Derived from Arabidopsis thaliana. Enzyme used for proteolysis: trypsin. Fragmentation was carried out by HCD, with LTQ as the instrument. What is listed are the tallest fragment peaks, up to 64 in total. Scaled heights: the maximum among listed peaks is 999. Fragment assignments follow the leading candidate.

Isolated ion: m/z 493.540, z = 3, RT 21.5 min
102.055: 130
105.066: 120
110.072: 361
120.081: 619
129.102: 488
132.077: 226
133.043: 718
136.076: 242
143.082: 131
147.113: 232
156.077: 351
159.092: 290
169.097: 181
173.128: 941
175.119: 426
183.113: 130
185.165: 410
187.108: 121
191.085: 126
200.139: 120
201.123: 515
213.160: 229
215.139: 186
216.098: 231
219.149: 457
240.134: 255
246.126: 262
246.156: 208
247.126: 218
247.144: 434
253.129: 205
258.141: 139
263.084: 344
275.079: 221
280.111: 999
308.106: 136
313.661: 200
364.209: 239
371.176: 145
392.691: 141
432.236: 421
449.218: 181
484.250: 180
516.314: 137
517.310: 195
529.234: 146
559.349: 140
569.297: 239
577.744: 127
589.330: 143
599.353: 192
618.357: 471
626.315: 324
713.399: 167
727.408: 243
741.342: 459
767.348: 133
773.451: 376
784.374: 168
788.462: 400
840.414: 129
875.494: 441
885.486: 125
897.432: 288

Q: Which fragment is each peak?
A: 110.072 (immonium H) | 120.081 (immonium F) | 133.043 (a(1)) | 159.092 (immonium W) | 175.119 (y(1)) | 246.156 (y(2)) | 280.111 (a(2)) | 308.106 (b(2)) | 313.661 (y(5)^2) | 371.176 (y(6)^2) | 432.236 (y(3)) | 449.218 (y(8)^2) | 529.234 (y(9)^2) | 569.297 (y(4)) | 577.744 (y(10)-NH3^2) | 626.315 (y(5)) | 741.342 (y(6)) | 840.414 (y(7)) | 897.432 (y(8))

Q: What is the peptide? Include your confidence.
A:
1) C[Carbamidomethyl]FNC[Carbamidomethyl]GVDGHWAR | 99%

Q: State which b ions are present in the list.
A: b2.

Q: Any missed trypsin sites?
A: None were missed.

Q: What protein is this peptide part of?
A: Serine/arginine-rich splicing factor RS2Z32 (RS2Z32, Q9FYB7), residues 101 to 112; the same sequence is also encoded elsewhere (other genes: 5).

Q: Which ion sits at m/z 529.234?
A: m/z 529.234 is labelled y(9)^2, which refers to the last 9 residues (CGVDGHWAR), charge 2+.